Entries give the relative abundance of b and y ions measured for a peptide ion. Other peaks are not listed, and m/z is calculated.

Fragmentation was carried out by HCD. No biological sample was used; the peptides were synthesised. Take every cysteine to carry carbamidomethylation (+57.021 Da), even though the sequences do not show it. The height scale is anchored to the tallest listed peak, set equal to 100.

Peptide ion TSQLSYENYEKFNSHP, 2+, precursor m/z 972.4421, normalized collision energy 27
1514.655(46.0)(y12) 1427.623(14.0)(y11) 1264.559(45.0)(y10) 1135.517(29.0)(y9)
1021.474(16.0)(y8) 914.910(100.0)(b15^2) 878.402(33.0)(y14^2) 858.410(16.0)(y7)
814.373(19.0)(y13^2) 809.368(12.0)(b7) 757.831(25.0)(y12^2) 729.368(28.0)(y6)
714.315(12.0)(y11^2) 601.273(23.0)(y5) 517.262(16.0)(b5) 430.230(50.0)(b4)
317.146(60.0)(b3) 253.130(16.0)(y2) 116.071(7.0)(y1)

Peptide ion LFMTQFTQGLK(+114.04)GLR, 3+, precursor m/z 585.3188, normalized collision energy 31
1133.643(62.0)(y9) 986.574(67.0)(y8) 885.526(51.0)(y7) 820.932(26.0)(y13^2)
757.468(81.0)(y6) 747.398(65.0)(y12^2) 681.878(65.0)(y11^2) 631.354(19.0)(y10^2)
587.362(51.0)(y4) 567.325(19.0)(y9^2) 493.791(11.0)(y8^2) 443.267(9.0)(y7^2)
345.224(47.0)(y3) 288.203(10.0)(y2) 261.160(100.0)(b2) 175.119(26.0)(y1)

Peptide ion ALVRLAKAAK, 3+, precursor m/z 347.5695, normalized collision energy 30
823.551(14.0)(b8) 752.514(8.0)(b7) 553.382(10.0)(b5) 488.319(6.0)(y5)
485.332(70.0)(y9^2) 440.298(9.0)(b4) 428.790(100.0)(y8^2) 417.282(6.0)(y4)
289.187(16.0)(y3) 244.663(6.0)(y5^2) 218.150(22.0)(y2) 185.128(14.0)(b2)
147.113(44.0)(y1)

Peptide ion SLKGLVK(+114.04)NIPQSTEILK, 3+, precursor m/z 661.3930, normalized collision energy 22
1142.642(3.0)(y10) 1067.657(15.0)(b9) 1028.599(3.0)(y9) 954.573(3.0)(b8)
918.533(3.0)(b16^2) 915.515(100.0)(y8) 891.528(5.0)(y15^2) 861.991(3.0)(b15^2)
840.530(5.0)(b7) 827.480(9.0)(y14^2) 818.462(4.0)(y7) 805.449(1.0)(b14^2)
742.428(3.0)(y12^2) 692.893(7.0)(y11^2) 690.403(5.0)(y6) 646.888(3.0)(b11^2)
598.392(19.0)(b6) 582.859(2.0)(b10^2) 534.332(81.0)(b9^2) 514.803(5.0)(y9^2)
499.324(7.0)(b5) 477.790(9.0)(b8^2) 458.261(52.0)(y8^2) 420.769(3.0)(b7^2)
386.240(1.0)(b4) 329.218(2.0)(b3) 260.197(1.0)(y2) 201.123(4.0)(b2)
147.113(3.0)(y1)

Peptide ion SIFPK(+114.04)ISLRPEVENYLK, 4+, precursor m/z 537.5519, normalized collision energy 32
991.509(3.0)(y8) 900.504(11.0)(y14^2) 851.978(12.0)(y13^2) 765.414(2.0)(y6)
730.909(32.0)(y12^2) 687.382(4.0)(b5) 674.367(60.0)(y11^2) 666.346(4.0)(y5)
649.695(55.0)(y15^3) 630.851(9.0)(y10^2) 600.672(100.0)(y14^3) 574.309(3.0)(y9^2)
568.321(6.0)(y13^3) 537.635(1.0)(b13^3) 537.303(15.0)(y4) 423.260(2.0)(y3)
348.192(5.0)(b3) 260.197(7.0)(y2) 201.123(31.0)(b2) 147.113(15.0)(y1)

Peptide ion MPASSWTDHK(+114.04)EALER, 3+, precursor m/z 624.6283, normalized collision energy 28
1212.597(2.0)(y9) 1111.549(2.0)(y8) 996.522(3.0)(y7) 870.919(100.0)(y14^2)
859.463(6.0)(y6) 822.392(66.0)(y13^2) 786.874(42.0)(y12^2) 743.358(18.0)(y11^2)
728.320(1.0)(b12^2) 699.842(9.0)(y10^2) 617.325(9.0)(y5) 606.802(8.0)(y9^2)
556.278(3.0)(y8^2) 498.765(9.0)(y7^2) 488.283(4.0)(y4) 430.235(1.0)(y6^2)
417.246(1.0)(y3) 387.170(2.0)(b4) 304.162(2.0)(y2) 300.138(8.0)(b3)
229.101(5.0)(b2) 175.119(4.0)(y1)

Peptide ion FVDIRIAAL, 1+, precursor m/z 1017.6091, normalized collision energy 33
886.515(2.0)(b8) 815.477(2.0)(b7) 771.472(2.0)(y7) 656.445(100.0)(y6)
631.356(9.0)(b5) 543.361(13.0)(y5) 475.255(2.0)(b4) 362.171(10.0)(b3)
247.144(2.0)(b2)

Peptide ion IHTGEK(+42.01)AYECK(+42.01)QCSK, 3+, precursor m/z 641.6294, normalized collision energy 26
1231.541(3.0)(b10) 1215.513(7.0)(y9) 1144.476(28.0)(y8) 1071.510(17.0)(b9)
981.413(65.0)(y7) 942.468(27.0)(b8) 852.370(83.0)(y6) 845.372(3.0)(b13^2)
836.869(5.0)(y13^2) 779.405(100.0)(b7) 765.356(5.0)(b12^2) 757.834(1.0)(y11^2)
708.367(29.0)(b6) 701.327(4.0)(b11^2) 692.340(33.0)(y5) 616.274(2.0)(b10^2)
608.260(3.0)(y9^2) 572.742(30.0)(y8^2) 538.262(6.0)(b5) 536.259(10.0)(b9^2)
522.234(26.0)(y4) 491.210(8.0)(y7^2) 471.738(12.0)(b8^2) 426.689(22.0)(y6^2)
394.175(27.0)(y3) 390.206(29.0)(b7^2) 354.687(34.0)(b6^2) 352.198(4.0)(b3)
346.673(5.0)(y5^2) 251.150(11.0)(b2) 234.145(14.0)(y2) 147.113(7.0)(y1)

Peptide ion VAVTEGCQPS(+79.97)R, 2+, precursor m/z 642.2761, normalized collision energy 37
1014.371(13.0)(y8) 784.281(19.0)(y6) 439.170(5.0)(y3) 371.229(6.0)(b4)
270.181(15.0)(b3) 175.119(23.0)(y1) 171.113(100.0)(b2)